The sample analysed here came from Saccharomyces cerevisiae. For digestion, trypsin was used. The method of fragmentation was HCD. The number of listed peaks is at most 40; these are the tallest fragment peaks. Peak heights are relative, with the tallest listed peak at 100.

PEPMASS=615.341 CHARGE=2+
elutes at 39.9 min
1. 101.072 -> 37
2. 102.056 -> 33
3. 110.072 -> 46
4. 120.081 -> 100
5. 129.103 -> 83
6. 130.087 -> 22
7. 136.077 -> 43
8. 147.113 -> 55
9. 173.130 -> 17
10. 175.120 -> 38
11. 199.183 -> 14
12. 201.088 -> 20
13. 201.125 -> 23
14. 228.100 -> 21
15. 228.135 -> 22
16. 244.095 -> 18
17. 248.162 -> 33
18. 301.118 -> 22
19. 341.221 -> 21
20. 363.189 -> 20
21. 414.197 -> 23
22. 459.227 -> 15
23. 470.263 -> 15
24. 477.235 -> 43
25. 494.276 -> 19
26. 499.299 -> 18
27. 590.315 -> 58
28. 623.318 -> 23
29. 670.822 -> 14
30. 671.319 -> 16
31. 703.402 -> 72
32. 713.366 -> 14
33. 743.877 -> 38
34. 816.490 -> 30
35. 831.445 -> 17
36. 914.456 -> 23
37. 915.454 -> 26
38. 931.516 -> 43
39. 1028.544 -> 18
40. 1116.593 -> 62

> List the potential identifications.
1) IGQDILLNDTK | 99%

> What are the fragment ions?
{"101.072": "immonium Q", "129.103": "y1-H2O", "130.087": "y1-NH3", "147.113": "y1", "248.162": "y2", "301.118": "internal GQD", "341.221": "internal LLN", "363.189": "y3", "414.197": "b4", "459.227": "y4-H2O", "470.263": "internal QDIL", "477.235": "y4", "590.315": "y5", "703.402": "y6", "816.490": "y7", "931.516": "y8", "1116.593": "y10"}

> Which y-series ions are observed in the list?
y1, y2, y3, y4, y5, y6, y7, y8 and y10.